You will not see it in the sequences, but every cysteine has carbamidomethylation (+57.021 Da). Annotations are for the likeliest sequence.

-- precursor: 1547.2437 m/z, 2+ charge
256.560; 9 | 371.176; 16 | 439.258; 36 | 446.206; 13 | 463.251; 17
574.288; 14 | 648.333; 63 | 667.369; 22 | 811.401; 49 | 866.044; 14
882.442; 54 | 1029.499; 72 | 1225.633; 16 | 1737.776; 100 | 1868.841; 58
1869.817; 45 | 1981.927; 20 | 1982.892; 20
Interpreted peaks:
463.25: y5
648.33: y7 +GQ
811.40: y8 +Y
882.44: y9 +A
1029.50: y10 +F
1737.78: y16
1868.84: y17 +M
1981.93: y18 +I
446.21: b4
1225.63: b11
574.29: y6-NH3
371.18: CPI internal
439.26: PILD internal
667.37: PILDEV internal
Suggested sequence: SVVCPILDEVIMGYNCTIFAYGQTGTGK (fairly high)
Modified residues: only the fixed ones | Theoretical neutral mass: 3092.4657 Da | Backbone bonds with an ion: 9 of 27 | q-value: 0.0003 | From protein: Kinesin-like protein KIF11 (KIF11, P52732) | Residues: 84-111 | Organism: Homo sapiens | Observed mass: 3092.473 Da

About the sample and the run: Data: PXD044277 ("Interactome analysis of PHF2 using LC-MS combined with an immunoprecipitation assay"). Derived from Homo sapiens. The sample: strain: HepG2; material: cells; genotype: overexpression of Flag/SBP-tagged PHF2; extract: anti-Flag affinity pull-down; treatment: bait: Flag/SBP-PHF2. Proteolysis: trypsin. Recorded with HCD fragmentation (instrument: Q Exactive).